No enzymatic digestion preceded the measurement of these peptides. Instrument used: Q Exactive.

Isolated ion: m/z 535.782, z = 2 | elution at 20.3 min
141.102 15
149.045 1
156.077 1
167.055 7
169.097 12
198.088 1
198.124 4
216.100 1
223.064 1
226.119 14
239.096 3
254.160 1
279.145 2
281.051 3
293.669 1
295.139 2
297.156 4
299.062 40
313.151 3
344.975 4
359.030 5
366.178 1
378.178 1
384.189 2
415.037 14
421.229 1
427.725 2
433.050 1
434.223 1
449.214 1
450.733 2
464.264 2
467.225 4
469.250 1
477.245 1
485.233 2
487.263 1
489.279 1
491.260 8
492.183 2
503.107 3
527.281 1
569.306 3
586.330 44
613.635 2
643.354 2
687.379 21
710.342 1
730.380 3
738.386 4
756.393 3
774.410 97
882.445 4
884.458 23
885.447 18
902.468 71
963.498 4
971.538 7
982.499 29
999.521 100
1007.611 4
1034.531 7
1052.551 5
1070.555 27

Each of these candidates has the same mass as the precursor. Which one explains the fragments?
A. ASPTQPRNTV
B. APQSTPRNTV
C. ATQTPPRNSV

It's B: APQSTPRNTV. Per candidate, the matched b and y ions number 7 for A, 13 for B and 2 for C.

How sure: firm
Peaks accounted for: [(489.279, "y4"), (586.330, "y5 +P"), (293.669, "y5(2+)"), (687.379, "y6 +T"), (774.410, "y7 +S"), (902.468, "y8 +Q"), (999.521, "y9 +P"), (169.097, "b2 +AP"), (297.156, "b3 +Q"), (384.189, "b4 +S"), (485.233, "b5 +T"), (738.386, "b7 +PR"), (477.245, "b9(2+) +NT"), (569.306, "y5-NH3"), (756.393, "y7-H2O"), (884.458, "y8-H2O"), (885.447, "y8-NH3"), (982.499, "y9-NH3"), (491.260, "y9-H2O(2+)"), (279.145, "b3-H2O"), (366.178, "b4-H2O"), (467.225, "b5-H2O"), (141.102, "a2"), (1070.555, "precursor"), (198.124, "internal PQ-CO"), (226.119, "internal PQ"), (254.160, "internal PR"), (295.139, "internal PQS-H2O"), (313.151, "internal PQS"), (469.250, "internal TPRN")]